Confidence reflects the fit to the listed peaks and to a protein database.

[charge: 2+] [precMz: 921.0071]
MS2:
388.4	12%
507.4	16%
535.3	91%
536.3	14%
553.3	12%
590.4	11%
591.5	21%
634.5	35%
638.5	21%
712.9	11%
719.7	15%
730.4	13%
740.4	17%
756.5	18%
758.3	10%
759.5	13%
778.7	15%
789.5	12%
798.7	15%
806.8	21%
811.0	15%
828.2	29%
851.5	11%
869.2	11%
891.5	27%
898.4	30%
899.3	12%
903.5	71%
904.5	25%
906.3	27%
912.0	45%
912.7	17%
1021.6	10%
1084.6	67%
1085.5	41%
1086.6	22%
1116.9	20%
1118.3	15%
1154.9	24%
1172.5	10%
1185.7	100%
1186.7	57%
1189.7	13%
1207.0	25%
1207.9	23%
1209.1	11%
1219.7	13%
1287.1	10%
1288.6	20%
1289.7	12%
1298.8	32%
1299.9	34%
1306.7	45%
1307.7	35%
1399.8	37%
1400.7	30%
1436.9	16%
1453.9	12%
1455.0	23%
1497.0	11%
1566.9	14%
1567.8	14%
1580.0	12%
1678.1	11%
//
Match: INTLTLTYDTAVFIQK
Probability correct: 99%
Alternative assignments: nothing close
Mods: none
Theoretical neutral mass: 1839.9982 Da
Error: +0.8 ppm
Backbone bonds with an ion: 8 of 15
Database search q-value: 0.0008
Assignments: y3 = 388.4, y4 = 535.3, y4 iso1 = 536.3, y5 = 634.5, b6-H2O = 638.5, b7-NH3 = 740.4, y7-NH3 = 789.5, b8-NH3 or y8-H2O = 903.5, precursor-H2O 2+ = 912.0, y9 = 1084.6, y9 iso1 = 1085.5, y10 = 1185.7, y10 iso1 = 1186.7, b11-H2O = 1189.7, y11 = 1298.8, b12 = 1306.7, b12 iso1 = 1307.7, y12 = 1399.8, y12 iso1 = 1400.7, b13-NH3 = 1436.9, b13 = 1453.9, b14 = 1566.9, b14 iso1 = 1567.8

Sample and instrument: The study covers Bathymodiolus thermophilus and Bathymodiolus azoricus. Cleaved with trypsin. Fragment masses are of low resolution, good to about 0.5 m/z.